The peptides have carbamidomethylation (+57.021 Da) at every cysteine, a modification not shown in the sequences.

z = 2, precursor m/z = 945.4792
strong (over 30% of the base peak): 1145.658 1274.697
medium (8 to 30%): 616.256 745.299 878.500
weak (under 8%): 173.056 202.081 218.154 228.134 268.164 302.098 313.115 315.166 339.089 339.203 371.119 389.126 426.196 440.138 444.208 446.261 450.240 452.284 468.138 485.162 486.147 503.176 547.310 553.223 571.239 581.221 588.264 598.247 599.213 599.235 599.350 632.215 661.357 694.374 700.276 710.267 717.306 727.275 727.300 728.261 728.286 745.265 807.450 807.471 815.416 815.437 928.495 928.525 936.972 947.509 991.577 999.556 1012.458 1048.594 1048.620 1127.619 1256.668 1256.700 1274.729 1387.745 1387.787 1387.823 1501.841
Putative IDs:
* GDESNIEPGLALFTDLAK: 99%
Molecular formula: C83H132N20O30
Theoretical neutral mass: 1888.9418 Da
Ions assigned:
| m/z | ion |
|---|---|
| 1145.66 | y11 |
| 1274.70 | y12 |
| 616.26 | b6 |
| 745.30 | b7 |
| 878.50 | y8 |
| 599.24 | b6-NH3 |
| 694.37 | y6 |
| 1256.70 | y12-H2O |
| 1387.79 | y13 |
| 728.26 | b7-NH3 |
| 486.15 | b5-NH3 |
| 547.31 | y5 |
| 807.47 | y7 |
| 485.16 | b5-H2O |
| 503.18 | b5 |
| 302.10 | b3 |
| 339.20 | int(PGLA) |
| 1048.59 | y10 |
| 727.30 | b7-H2O |
| 588.26 | a6 |
| 444.21 | int(ESNI) |
| 717.31 | a7 |
| 1012.46 | b10 |
| 452.28 | int(PGLAL) |
| 598.25 | b6-H2O |
| 446.26 | y4 |
| 228.13 | int(NI) |
| 315.17 | int(SNI) |
| 371.12 | b4-H2O |
| 389.13 | b4 |
| 268.16 | int(PGL) |
| 173.06 | b2 |
| 936.97 | parent-NH3++ |
| 991.58 | y9 |
| 202.08 | int(SN) |
| 1501.84 | y14 |

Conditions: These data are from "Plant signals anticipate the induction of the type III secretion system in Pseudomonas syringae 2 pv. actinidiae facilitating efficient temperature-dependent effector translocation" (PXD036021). Organism of origin: Pseudomonas syringae. Recorded for this sample: material: culture supernatant (secretome); medium: hrp-inducing minimal medium (HIM). Protein digestion was performed with trypsin. Instrument: TripleTOF 5600.